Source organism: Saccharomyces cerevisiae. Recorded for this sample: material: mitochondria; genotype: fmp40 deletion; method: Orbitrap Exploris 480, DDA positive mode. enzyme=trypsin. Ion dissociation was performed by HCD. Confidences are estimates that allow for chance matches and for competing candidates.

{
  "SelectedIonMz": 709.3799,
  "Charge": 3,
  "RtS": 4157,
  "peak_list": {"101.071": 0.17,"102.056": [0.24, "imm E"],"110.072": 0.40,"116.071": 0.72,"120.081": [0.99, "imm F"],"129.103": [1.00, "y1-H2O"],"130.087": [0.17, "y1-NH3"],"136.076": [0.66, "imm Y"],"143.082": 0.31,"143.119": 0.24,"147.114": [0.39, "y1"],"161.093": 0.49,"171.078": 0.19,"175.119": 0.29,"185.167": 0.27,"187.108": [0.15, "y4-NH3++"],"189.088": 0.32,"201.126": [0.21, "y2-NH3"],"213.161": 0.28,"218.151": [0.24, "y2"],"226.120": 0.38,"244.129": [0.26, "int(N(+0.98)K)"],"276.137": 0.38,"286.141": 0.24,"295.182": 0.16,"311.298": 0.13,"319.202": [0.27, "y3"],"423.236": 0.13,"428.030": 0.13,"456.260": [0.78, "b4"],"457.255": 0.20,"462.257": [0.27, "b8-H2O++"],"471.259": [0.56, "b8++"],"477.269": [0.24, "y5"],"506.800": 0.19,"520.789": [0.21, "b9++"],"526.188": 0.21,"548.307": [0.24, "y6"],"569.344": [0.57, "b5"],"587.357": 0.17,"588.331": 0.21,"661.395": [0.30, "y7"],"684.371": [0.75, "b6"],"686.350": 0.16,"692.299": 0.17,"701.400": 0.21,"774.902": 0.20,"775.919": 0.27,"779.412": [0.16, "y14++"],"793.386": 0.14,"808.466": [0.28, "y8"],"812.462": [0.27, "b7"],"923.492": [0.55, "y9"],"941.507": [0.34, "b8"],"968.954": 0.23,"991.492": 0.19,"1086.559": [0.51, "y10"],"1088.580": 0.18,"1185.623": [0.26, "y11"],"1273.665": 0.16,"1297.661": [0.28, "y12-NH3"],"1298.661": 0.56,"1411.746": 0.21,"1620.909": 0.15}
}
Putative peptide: RAIDLN(+0.98)KEVYDFLASATAK, probability 0.99
Theoretical neutral mass: 2125.1055 Da
Mass error: +5.8 ppm
Share of listed intensity explained: 55%
Bond coverage: 14 of 18
Source protein: Aconitate hydratase, mitochondrial (ACO1, P19414)
Species: Saccharomyces cerevisiae
Order taken from the database: R1-D4, S15-A16